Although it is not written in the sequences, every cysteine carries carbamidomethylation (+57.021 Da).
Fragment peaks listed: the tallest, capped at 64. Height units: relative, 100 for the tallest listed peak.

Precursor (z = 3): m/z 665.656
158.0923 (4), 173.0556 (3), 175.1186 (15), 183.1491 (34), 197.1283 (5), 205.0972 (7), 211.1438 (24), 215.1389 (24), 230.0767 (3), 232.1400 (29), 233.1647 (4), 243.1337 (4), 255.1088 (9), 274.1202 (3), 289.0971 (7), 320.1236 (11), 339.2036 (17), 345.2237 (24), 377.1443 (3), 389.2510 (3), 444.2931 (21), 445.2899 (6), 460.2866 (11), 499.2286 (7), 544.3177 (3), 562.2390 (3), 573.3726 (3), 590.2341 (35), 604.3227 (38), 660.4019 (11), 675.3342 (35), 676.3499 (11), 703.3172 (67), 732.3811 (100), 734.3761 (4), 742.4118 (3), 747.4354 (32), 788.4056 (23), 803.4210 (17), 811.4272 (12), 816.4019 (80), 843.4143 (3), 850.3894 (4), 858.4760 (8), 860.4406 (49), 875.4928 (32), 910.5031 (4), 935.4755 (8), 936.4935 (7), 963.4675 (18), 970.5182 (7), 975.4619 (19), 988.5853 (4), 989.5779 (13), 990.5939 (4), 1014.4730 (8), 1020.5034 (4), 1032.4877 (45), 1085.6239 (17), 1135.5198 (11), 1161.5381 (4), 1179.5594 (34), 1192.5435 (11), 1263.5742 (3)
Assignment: DRGTCILFGDGAGACVIGR
P(correct): 99%
PTMs: only the fixed ones; Chemical formula: C82H135N27O27S2; Theoretical neutral mass: 1993.9462 Da; Cleavages seen: 13 of 18; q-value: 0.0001; Protein: Beta-ketoacyl-[acyl-carrier-protein] synthase III (fabH, O24994); Position in protein: 153-171; Protein's organism: Helicobacter pylori; Order taken from the database: D1-C5, G13-A14
Explained peaks: 732.3811 = y7 | 816.4019 = b7 | 703.3172 = b6 | 860.4406 = y9 | 1032.4877 = y11 | 604.3227 = y5 | 590.2341 = b5 | 1179.5594 = y12 | 232.1400 = y2 | 345.2237 = y3 | 788.4056 = a7 | 444.2931 = y4 | 975.4619 = y10 | 963.4675 = b8 | 803.4210 = y8 | 175.1186 = y1 | 1192.5435 = b11 | 1135.5198 = b10 | 320.1236 = int FGD | 255.1088 = b2-NH3 | 935.4755 = a8 | 1014.4730 = y11-H2O | 205.0972 = int FG | 289.0971 = int GAC | 1161.5381 = y12-H2O | 158.0923 = y1-NH3 | 843.4143 = y9-NH3 | 377.1443 = int FGDG | 173.0556 = int GD | 230.0767 = int GDG | 274.1202 = int CI | 562.2390 = a5 | 1263.5742 = b12
Apparently also in the isolation window: ELPLQSSIATLR [z=2] - 243.1337 = b2 | 389.2510 = y3 | 460.2866 = y4 | 573.3726 = y5 | 660.4019 = y6 | 747.4354 = y7 | 875.4928 = y8 | 1085.6239 = y10

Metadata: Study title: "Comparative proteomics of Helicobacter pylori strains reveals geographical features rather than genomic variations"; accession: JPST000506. Sample conditions: organism: Helicobacter pylori. Cleaved with trypsin.